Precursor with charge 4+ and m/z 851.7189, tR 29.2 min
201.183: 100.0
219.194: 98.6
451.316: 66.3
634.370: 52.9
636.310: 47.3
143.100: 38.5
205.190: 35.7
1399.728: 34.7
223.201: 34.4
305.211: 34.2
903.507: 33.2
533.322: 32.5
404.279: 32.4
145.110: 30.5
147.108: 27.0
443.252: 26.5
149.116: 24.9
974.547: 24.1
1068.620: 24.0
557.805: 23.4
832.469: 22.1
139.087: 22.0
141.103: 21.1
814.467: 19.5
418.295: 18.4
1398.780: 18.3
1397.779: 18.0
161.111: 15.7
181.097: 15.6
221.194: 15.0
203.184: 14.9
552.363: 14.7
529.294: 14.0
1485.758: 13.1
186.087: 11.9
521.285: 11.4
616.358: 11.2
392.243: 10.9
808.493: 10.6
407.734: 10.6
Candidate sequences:
1. (+304.21)-VETPTAATGAANADDVEVIADRGPILTK(+304.21) | 0.90
Modifications: an iTRAQ 8-plex tag on the N-terminus and an iTRAQ 8-plex tag on K28
Elemental formula: C133[13C]14H247N39[15N]2O50
Calculated monoisotopic mass: 3402.8456 Da
Share of listed intensity explained: 31%
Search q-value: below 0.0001
Observed mass: 3402.846 Da
Order not fixed by the main ion series: P4-T5, T8-V16, E17-L26
Fragment ions:
ion	m/z
intact tag	305.21
b1	404.28
y1	451.32
b2	533.32
y2	552.36
b3-H2O	616.36
b3	634.37
y12++	808.49
b5-H2O	814.47
b5	832.47
b6	903.51
b7	974.55

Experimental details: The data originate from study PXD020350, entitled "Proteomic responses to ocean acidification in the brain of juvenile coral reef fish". Sample: Acanthochromis polyacanthus. Sample conditions: material: whole brain; time: juvenile, 5 weeks old; extract: protein, tryptic peptides, SCX fractionated; mixed channels: control and elevated CO2 (short-term, long-term, inter-generational) for sensitive and tolerant parental phenotypes. The enzyme used for digestion was trypsin. The instrument in this experiment was Q Exactive HF.